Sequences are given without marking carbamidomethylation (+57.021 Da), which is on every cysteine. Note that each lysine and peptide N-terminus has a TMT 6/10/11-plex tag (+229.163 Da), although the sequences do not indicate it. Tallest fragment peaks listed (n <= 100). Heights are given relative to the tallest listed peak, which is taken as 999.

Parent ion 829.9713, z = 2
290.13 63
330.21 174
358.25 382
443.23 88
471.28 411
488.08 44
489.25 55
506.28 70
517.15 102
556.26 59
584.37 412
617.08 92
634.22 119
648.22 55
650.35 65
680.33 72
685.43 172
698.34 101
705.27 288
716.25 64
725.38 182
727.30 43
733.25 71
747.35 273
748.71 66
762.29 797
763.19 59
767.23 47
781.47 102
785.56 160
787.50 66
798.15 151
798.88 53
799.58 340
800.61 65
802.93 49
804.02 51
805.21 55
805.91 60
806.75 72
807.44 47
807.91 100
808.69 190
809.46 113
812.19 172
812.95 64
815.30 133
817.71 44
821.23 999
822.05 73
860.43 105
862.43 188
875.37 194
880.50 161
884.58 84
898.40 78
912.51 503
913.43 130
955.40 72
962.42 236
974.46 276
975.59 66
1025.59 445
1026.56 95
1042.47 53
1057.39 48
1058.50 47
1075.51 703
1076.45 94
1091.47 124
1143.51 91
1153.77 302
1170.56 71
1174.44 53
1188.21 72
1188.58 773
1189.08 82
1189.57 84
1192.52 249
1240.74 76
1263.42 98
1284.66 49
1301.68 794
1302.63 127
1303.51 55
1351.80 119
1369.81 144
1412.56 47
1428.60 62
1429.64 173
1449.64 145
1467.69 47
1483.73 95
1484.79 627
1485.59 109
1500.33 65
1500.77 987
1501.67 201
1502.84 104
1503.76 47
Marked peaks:
* 290.13 = y(2)
* 330.21 = a(1)
* 358.25 = b(1)
* 443.23 = a(2)
* 471.28 = b(2)
* 489.25 = y(4)-NH3
* 506.28 = y(4)
* 584.37 = b(3)
* 634.22 = y(5)
* 685.43 = b(4)
* 747.35 = y(6)
* 781.47 = b(5)-H2O
* 799.58 = b(5)
* 800.61 = b(5)+i
* 821.23 = precursor-H2O²⁺
* 860.43 = y(7)
* 884.58 = a(6)
* 912.51 = b(6)
* 913.43 = b(6)+i
* 974.46 = y(8)
* 975.59 = y(8)+i
* 1025.59 = b(7)
* 1026.56 = b(7)+i
* 1075.51 = y(9)
* 1076.45 = y(9)+i
* 1153.77 = b(8)
* 1170.56 = y(10)-H2O
* 1188.58 = y(10)
* 1240.74 = b(9)
* 1284.66 = y(11)-NH3
* 1301.68 = y(11)
* 1302.63 = y(11)+i
* 1351.80 = b(10)-H2O
* 1369.81 = b(10)
* 1467.69 = b(11)-NH3
* 1484.79 = b(11)
ID: QILTNIIQSEDR
Certainty: 99%
Modifications: only the fixed ones
Formula: C68[13C]4H124N19[15N]O24
Precursor error: +4.7 ppm
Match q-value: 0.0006
From protein: Small-conductance mechanosensitive channel (mscS, P0C0S2)
Protein positions: 203-214
Neutral mass: 1657.928 Da
Residues whose order the peaks leave open: none

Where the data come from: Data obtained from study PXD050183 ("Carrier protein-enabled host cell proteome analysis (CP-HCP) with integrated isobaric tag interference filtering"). Sample from Escherichia coli. Conditions of this sample: strain: DH5-alpha; material: cell lysate digest; medium: LB broth. Protease: trypsin. Instrument used: Orbitrap Fusion. Fragmentation used: CID. The fragment scans are low resolution (about ±0.5 m/z).